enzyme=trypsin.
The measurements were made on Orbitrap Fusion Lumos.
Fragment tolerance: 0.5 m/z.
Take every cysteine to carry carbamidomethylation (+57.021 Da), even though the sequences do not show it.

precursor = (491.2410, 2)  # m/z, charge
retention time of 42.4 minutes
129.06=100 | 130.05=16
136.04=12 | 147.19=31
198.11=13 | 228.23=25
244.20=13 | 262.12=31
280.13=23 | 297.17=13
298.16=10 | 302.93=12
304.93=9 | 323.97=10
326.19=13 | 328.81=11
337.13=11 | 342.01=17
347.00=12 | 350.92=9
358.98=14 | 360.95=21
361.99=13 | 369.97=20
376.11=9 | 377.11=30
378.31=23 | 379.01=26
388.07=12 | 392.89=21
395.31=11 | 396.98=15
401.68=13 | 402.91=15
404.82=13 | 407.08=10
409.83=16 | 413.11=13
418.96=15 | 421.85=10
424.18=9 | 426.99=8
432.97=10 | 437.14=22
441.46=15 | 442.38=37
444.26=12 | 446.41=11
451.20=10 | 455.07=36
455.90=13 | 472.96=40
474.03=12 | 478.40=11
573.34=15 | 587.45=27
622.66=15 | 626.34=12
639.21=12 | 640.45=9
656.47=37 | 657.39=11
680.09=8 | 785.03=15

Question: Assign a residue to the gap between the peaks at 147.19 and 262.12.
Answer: The residue mass of aspartate (D) is 115.03, which matches the gap of 114.93.

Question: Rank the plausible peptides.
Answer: {"VKS(+79.97)PLDDK": 0.99}

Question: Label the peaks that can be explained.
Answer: 147.19 y1+ +K; 262.12 y2+ +D; 587.45 y5+ +PLD; 228.23 b2+ +VK; 395.31 b3+ +S(+79.97); 129.06 y1-H2O+; 244.20 y2-H2O+; 656.47 y6-H3PO4+; 297.17 b3-H3PO4+; 377.11 y3+ or b3-H2O+; 442.38 precursor-H3PO4++; 657.39 y6-H3PO4+ iso1

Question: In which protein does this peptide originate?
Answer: Spindle pole component 29 (SPC29, P33419), residues 75 to 82.